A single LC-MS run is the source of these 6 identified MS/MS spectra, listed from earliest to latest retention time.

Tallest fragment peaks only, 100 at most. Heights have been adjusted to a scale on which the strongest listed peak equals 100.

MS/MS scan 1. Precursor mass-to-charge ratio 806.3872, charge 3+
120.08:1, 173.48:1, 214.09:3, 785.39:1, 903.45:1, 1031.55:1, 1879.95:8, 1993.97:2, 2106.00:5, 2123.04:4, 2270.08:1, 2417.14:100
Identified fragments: immonium F = 120.08; y8 = 903.45; y9 = 1031.55; y16 = 1879.95; y18-NH3 = 2106.00; y18 = 2123.04; b19 = 2270.08; parent = 2417.14
Possible sequences:
#1 FM(ox)QDPDEEHLKKSSQVPRTE 90%
Theoretical neutral mass: 2416.1329 Da; Bonds covered: 5 of 19

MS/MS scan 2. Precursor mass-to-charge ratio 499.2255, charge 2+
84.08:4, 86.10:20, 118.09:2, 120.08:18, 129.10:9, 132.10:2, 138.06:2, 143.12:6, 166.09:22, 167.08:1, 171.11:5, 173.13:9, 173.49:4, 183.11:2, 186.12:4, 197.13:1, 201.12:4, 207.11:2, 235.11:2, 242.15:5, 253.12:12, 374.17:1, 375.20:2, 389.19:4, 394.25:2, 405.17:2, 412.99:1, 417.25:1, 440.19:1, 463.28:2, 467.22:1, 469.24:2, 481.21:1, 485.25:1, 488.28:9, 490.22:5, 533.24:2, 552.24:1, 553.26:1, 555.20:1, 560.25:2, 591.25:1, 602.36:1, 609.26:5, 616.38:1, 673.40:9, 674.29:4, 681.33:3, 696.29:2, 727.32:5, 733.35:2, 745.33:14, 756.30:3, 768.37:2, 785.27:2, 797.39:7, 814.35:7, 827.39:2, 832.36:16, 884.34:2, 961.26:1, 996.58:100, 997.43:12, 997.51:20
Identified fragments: immonium L/I = 86.10; immonium F = 120.08; a2 = 143.12; y1 = 166.09; b2 = 171.11; y2-H2O = 235.11; b3 = 242.15; y2 = 253.12; b4 = 389.19; parent-CH4SO^2 = 467.22; parent-H2O^2 = 490.22; y7 = 552.24; b7 = 560.25; y8-H2O = 591.25; y8 = 609.26; b9 = 674.29; b10-CH4SO = 681.33; b10-H2O = 727.32; b10 = 745.33; y9 = 756.30; b11-CH4SO = 768.37; b11-H2O = 814.35; b11 = 832.36
Possible sequences:
#1 GLAM(ox)GGGGGASF 99%
Theoretical neutral mass: 996.4335 Da; Bonds covered: 8 of 11

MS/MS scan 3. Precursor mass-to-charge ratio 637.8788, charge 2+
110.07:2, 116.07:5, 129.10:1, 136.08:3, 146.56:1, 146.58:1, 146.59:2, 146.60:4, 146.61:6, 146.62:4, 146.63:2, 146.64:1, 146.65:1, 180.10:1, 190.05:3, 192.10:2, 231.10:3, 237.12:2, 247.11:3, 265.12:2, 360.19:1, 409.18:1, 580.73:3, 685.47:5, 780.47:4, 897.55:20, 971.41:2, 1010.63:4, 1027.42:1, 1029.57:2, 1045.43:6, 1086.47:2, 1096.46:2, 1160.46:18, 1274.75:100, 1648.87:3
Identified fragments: immonium Y = 136.08; a2 = 237.12; b2-H2O = 247.11; b2 = 265.12; b3-H2O = 360.19; y6 = 685.47; y8 = 897.55; y9 = 1010.63; b9 = 1029.57; parent = 1274.75
Possible sequences:
#1 YTLPDGRIIKV 90%
Theoretical neutral mass: 1273.7394 Da; Bonds covered: 4 of 10

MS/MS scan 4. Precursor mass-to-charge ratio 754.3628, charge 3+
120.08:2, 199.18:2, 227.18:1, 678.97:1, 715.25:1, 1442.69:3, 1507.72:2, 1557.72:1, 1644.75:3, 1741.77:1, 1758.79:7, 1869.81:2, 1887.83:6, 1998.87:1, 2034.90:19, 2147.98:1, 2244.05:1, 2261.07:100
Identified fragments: immonium F = 120.08; a2 = 199.18; b2 = 227.18; y18^3 = 678.97; y13 = 1442.69; y14 = 1557.72; y15 = 1644.75; y16-NH3 = 1741.77; y16 = 1758.79; y17-H2O = 1869.81; y17 = 1887.83; y18 = 2034.90; y19 = 2147.98; parent = 2261.07
Possible sequences:
#1 LLFENSDSFSEDSSTLGRTR 90%
Theoretical neutral mass: 2260.0608 Da; Bonds covered: 7 of 19

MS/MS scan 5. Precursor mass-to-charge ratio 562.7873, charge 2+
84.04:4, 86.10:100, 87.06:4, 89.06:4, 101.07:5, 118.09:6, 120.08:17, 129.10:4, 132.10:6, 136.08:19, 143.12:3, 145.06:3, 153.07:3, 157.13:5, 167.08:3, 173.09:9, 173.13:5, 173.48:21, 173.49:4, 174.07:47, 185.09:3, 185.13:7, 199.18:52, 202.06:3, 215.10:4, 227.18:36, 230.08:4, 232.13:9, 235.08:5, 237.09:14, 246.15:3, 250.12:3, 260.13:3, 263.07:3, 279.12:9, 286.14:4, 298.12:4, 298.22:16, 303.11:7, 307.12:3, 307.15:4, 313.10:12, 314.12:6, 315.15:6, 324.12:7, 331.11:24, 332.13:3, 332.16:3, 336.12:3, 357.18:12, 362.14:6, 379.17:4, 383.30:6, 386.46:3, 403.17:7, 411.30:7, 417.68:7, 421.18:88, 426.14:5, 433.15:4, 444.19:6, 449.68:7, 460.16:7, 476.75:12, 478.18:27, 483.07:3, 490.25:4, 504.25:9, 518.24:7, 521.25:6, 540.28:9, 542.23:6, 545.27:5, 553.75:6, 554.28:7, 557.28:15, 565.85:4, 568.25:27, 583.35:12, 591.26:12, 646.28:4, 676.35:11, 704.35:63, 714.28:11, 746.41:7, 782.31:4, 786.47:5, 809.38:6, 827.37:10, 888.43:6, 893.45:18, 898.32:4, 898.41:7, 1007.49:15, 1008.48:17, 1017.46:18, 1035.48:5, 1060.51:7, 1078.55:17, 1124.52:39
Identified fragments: immonium L/I = 86.10; immonium N = 87.06; y1 = 118.09; immonium Y = 136.08; a2 = 199.18; y2-NH3 = 215.10; b2 = 227.18; y2 = 232.13; int(LGD) = 286.14; b3 = 298.22; int(GDY) = 336.12; int(ALGD) = 357.18; y3-NH3 = 362.14; y3 = 379.17; a4 = 383.30; b4 = 411.30; int(DYM(ox)) = 426.14; y4 = 542.23; parent-NH3^2 = 554.28; b6 = 583.35; y6 = 714.28; b7 = 746.41; y7 = 827.37; b8 = 893.45; y8 = 898.41; b9 = 1007.49
Possible sequences:
#1 LLALGDYM(ox)NV 99%
Theoretical neutral mass: 1123.5583 Da; Bonds covered: 7 of 9

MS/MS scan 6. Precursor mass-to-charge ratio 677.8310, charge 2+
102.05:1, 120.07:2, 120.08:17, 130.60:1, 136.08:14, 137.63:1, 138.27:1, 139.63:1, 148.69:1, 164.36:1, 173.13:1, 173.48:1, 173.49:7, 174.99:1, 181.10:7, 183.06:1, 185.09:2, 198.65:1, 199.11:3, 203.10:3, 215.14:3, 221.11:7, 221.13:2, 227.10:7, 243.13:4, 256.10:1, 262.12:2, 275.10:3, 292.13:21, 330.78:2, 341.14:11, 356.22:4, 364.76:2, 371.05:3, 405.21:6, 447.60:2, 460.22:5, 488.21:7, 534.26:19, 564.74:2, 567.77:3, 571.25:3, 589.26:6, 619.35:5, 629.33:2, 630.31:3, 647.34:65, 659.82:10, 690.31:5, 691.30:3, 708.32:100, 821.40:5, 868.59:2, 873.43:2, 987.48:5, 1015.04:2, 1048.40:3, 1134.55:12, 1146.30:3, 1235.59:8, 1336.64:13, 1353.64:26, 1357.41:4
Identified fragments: y1-H2O = 102.05; y1 = 120.07; immonium F = 120.08; immonium Y = 136.08; int(PE-CO) = 199.11; y2-H2O = 203.10; int(LE-CO) = 215.14; y2 = 221.11; int(PE) = 227.10; int(LE) = 243.13; int(NF) = 262.12; b2-NH3 = 275.10; b2 = 292.13; int(PEN) = 341.14; int(LEI) = 356.22; b3 = 405.21; int(PENF) = 488.21; b4 = 534.26; int(PENFT) = 589.26; a5 = 619.35; b5-H2O = 629.33; b5-NH3 = 630.31; b5 = 647.34; y6-H2O = 690.31; y6-NH3 = 691.30; y6 = 708.32; y7 = 821.40; b7 = 873.43; b8 = 987.48; b9 = 1134.55; b10 = 1235.59
Possible sequences:
#1 YQLEIPENFTT 99%
Theoretical neutral mass: 1353.6452 Da; Bonds covered: 8 of 10

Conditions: Sample species: Homo sapiens. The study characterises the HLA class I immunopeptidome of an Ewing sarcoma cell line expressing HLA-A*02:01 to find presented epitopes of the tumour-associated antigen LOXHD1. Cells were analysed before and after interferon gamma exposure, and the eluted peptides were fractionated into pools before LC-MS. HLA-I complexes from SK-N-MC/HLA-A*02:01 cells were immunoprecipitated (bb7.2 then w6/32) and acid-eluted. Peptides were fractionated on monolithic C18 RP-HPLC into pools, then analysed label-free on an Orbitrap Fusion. Recorded for this sample: run type: fraction series; strain: SK-N-MC expressing HLA-A*02:01; material: cells; health: Ewing sarcoma; treatment: untreated; extract: HLA class I peptides (bb7.2 immunoprecipitation); fraction: 4. No protease digestion was performed before the peptides were measured. Instrument = Orbitrap Fusion.